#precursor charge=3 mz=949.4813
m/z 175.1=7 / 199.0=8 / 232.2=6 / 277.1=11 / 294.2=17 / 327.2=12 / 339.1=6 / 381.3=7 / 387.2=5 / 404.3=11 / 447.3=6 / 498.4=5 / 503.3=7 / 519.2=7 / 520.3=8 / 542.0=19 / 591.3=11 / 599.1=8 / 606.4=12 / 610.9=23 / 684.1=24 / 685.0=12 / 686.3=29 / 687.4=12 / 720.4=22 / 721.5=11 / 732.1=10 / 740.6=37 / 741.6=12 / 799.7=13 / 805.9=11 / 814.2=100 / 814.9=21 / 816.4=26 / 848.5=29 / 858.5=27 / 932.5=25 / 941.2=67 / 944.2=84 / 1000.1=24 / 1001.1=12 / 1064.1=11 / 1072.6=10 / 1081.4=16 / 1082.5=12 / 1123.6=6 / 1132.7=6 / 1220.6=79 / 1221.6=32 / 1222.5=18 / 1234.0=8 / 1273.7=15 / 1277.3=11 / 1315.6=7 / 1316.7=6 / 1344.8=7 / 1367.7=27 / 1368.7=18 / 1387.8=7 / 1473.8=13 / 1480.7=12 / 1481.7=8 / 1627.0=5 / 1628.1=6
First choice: HRSPLEKPHNGLLFPQHGDYQYGR (prob. 0.99)
PTMs: none | Calculated mass: 2845.4161 Da | Precursor mass error: +2.1 ppm | Matched intensity: 58% | Bond coverage: 16 of 23 | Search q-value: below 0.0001 | Neutral mass: 2845.422 Da
Peak labels: 175.1 y1 | 232.2 y2 | 277.1 b2-NH3 | 294.2 b2 | 381.3 b3 | 498.4 y8^2 | 542.0 b9^2 | 591.3 b5 | 599.1 b10^2 | 610.9 y10^2 | 684.1 b12^2 | 686.3 y5 | 687.4 y5 iso1 | 720.4 b6 | 721.5 b6 iso1 | 740.6 b13^2 | 814.2 b14^2 | 848.5 b7 | 858.5 y7 | 1000.1 y17^2 | 1064.1 y18^2 | 1081.4 b19^2 | 1123.6 y9 | 1220.6 y10 | 1221.6 y10 iso1 | 1234.0 y21^2 | 1277.3 y22^2 | 1367.7 y11 | 1368.7 y11 iso1 | 1480.7 y12 | 1481.7 y12 iso1 | 1627.0 b14

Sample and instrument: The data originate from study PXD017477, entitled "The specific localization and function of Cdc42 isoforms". The origin of the sample is Homo sapiens. GFP-Trap pull-down from transfected HEK cell lysates, on-bead trypsin/LysC digestion, C18 StageTip desalting; nanoLC C18 50 cm, 100 min gradient, Orbitrap Fusion with HCD and ion-trap MS/MS; Sequest HT/Proteome Discoverer search results (.msf). Sample conditions: strain: HEK; material: cell lysate; extract: GFP-Trap immunoprecipitation, on-bead trypsin/LysC digest; time: 2 days after transfection. The enzyme used for digestion was trypsin. The instrument in this experiment was Orbitrap Fusion; ions were fragmented by HCD. Low-resolution MS/MS; allow 0.5 m/z on fragment masses.